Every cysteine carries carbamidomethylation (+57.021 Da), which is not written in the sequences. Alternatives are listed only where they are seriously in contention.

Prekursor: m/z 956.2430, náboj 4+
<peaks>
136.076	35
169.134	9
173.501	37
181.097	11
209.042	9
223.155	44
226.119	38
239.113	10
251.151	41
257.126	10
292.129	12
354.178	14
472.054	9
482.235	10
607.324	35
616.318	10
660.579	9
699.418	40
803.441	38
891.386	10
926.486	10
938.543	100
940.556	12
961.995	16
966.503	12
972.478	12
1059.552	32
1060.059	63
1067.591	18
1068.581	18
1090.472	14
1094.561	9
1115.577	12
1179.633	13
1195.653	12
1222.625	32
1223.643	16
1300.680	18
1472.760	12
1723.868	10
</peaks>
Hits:
1. HIPTSAPVYQQPQQQPVAQSYGGYKEPAAPVSIQR as its M+1 isotope, good
Theoretical neutral mass: 3819.9333 Da | Share of listed intensity explained: 67% | Bond coverage: 10 of 34 | Protein: LIM and SH3 domain protein 1 (LASP1, Q14847) | Protein positions: 163-197 | Species: Homo sapiens | Measured neutral mass: 3820.943 Da (M+1 peak)
Assigned peaks: 699.42 = y6; 938.54 = y9; 1067.59 = y10; 1059.55 = y20++; 251.15 = b2; 607.32 = b6; 803.44 = b8; 966.50 = b9; 1094.56 = b10; 1222.63 = b11; 223.16 = a2; 226.12 = int. QP; 257.13 = int. QQ; 292.13 = int. YQ; 354.18 = int. QQP; 482.24 = int. QQPQ; 136.08 = Imm-Y; 1060.06 = y20++ 13C

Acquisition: This sample is of Homo sapiens origin. The sample: strain: HCA2-hTert; material: primary fibroblasts; genotype: ATG5 knockout; treatment: heavy SILAC labeling (13C6 Arg, 13C6 Lys); time: 0 days of labeling; medium: SILAC MEM with 15% dialyzed FBS; setting: confluent quiescent culture. MS/MS fragmentation: HCD.